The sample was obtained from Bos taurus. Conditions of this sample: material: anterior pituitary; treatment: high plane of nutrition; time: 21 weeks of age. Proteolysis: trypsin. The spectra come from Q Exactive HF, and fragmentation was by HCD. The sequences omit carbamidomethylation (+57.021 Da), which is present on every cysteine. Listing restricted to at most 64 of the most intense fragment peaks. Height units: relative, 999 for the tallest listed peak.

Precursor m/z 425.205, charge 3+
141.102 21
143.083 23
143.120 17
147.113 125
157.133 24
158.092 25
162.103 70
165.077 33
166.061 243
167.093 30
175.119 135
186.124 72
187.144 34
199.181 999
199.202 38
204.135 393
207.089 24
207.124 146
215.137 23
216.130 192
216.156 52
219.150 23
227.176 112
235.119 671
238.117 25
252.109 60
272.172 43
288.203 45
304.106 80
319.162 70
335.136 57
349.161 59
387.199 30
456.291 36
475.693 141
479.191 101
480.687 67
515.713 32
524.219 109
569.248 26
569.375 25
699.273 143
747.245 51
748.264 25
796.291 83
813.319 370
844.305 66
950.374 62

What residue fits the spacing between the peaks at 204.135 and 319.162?
The gap is 115.027, which matches aspartate (D), residue mass 115.027.

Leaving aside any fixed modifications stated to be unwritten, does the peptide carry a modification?
No, nothing to report.

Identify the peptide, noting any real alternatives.
#1 LIPHNGYCDGK | 99%

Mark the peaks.
147.113 [y1] | 204.135 [y2] | 319.162 [y3] | 479.191 [y4] | 699.273 [y6] | 813.319 [y7] | 950.374 [y8] | 475.693 [y8++] | 524.219 [y9++] | 227.176 [b2] | 186.124 [y2-H2O] | 796.291 [y7-NH3] | 199.181 [a2] | 207.124 [int. PH-CO] | 235.119 [int. PH] | 252.109 [int. HN] | 335.136 [int. NGY] | 349.161 [int. PHN] | 569.248 [int. PHNGY]

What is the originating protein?
Retinol-binding protein 4 (RBP4, P18902), residues 167 to 177.